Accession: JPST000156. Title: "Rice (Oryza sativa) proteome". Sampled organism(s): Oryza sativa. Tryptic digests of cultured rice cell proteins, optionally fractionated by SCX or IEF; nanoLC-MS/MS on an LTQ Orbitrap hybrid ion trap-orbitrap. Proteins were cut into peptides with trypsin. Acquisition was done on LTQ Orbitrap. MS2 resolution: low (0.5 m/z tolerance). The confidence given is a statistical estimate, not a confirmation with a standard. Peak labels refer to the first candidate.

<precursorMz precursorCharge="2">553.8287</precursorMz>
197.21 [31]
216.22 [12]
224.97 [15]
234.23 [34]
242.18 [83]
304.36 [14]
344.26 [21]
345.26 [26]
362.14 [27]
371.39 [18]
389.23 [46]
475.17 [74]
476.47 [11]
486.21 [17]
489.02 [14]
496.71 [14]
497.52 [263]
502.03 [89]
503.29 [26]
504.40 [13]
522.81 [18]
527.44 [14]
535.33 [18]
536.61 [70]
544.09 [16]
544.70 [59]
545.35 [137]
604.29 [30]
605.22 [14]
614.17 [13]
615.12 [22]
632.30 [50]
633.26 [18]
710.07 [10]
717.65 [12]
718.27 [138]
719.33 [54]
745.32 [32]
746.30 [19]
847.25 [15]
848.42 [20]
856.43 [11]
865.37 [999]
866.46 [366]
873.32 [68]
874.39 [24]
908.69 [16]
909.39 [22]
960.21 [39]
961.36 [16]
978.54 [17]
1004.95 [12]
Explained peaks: 234.23 = y(2), 242.18 = b(2), 344.26 = y(3)-H2O, 345.26 = y(3)-NH3, 362.14 = y(3), 389.23 = b(3), 497.52 = y(8)²⁺, 503.29 = b(4), 544.70 = precursor-H2O²⁺, 615.12 = b(5)-NH3, 632.30 = b(5), 633.26 = b(5) M+1, 718.27 = y(6), 719.33 = y(6) M+1, 745.32 = b(6), 746.30 = b(6) M+1, 865.37 = y(7), 866.46 = y(7) M+1, 873.32 = b(7), 874.39 = b(7) M+1
Rank 1: LKFNELQSK
Estimated confidence: very strong
PTMs: none
Chemical formula: C50H83N13O15
Calculated mass: 1105.6132 Da
Matched intensity: 74%
Cleavages seen: 7 of 8
Measured neutral mass: 1105.643 Da
Stretches of unproven order: S8-K9